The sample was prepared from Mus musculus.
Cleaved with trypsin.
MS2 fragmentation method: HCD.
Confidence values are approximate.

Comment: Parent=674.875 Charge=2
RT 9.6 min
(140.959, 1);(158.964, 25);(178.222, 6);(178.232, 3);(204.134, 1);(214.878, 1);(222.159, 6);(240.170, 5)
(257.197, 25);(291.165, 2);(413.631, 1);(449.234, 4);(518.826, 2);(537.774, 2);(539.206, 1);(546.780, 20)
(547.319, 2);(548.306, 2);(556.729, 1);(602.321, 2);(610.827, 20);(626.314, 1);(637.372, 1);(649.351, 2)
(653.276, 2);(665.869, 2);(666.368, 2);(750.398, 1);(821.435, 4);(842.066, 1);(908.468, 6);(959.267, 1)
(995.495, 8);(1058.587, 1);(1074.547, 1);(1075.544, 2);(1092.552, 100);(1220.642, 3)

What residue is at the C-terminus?
K, lysine.

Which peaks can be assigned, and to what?
204.13 → y2+
240.17 → b2-NH3+
257.20 → b2+
291.17 → y3+
449.23 → y5+
537.77 → y12-H2O++
546.78 → y12++
548.31 → y6+
610.83 → y13++
649.35 → y7+
665.87 → precursor-H2O++
666.37 → precursor-NH3++
750.40 → y8+
821.44 → y9+
908.47 → y10+
995.50 → y11+
1058.59 → b11+
1074.55 → y12-H2O+
1075.54 → y12-H2O+ M+1
1092.55 → y12+
1220.64 → y13+

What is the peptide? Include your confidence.
KKPSSATTVASSGK (almost certain)

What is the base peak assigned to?
The peak at m/z 1092.552 belongs to y12+, i.e. the last 12 residues (PSSATTVASSGK), charge 1+.